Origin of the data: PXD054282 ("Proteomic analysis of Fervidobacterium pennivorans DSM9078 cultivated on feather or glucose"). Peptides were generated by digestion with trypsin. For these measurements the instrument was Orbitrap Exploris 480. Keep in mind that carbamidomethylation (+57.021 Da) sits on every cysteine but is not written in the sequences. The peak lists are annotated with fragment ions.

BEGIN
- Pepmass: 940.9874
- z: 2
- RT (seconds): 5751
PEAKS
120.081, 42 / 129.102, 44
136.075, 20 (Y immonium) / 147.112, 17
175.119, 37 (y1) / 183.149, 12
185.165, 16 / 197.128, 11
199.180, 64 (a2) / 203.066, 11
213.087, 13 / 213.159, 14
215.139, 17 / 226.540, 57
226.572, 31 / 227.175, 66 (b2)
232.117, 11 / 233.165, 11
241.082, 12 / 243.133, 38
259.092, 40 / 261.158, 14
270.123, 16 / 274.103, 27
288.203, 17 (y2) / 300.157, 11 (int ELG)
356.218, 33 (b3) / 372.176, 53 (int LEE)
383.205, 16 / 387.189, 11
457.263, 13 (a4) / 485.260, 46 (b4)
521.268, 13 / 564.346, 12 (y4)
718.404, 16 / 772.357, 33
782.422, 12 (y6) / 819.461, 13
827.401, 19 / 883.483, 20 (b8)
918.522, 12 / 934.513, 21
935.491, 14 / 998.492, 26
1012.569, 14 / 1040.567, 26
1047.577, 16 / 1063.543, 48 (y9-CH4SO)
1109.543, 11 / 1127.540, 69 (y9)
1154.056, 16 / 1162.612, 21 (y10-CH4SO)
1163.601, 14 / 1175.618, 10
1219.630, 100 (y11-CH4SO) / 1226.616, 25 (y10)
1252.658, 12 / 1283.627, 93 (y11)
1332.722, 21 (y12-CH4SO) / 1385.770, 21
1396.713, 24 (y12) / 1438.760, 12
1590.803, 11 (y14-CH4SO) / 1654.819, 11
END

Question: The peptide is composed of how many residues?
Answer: The peptide is 16 residues long.

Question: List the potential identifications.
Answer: ILEELGVEDTAM(+15.99)YLLR
Reliability: confident, 99%

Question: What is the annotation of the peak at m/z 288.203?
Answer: m/z 288.203 corresponds to y2, i.e. the last 2 residues (LR), charge 1+.

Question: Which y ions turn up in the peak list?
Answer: y1, y2, y4, y6, y9, y10, y11 and y12.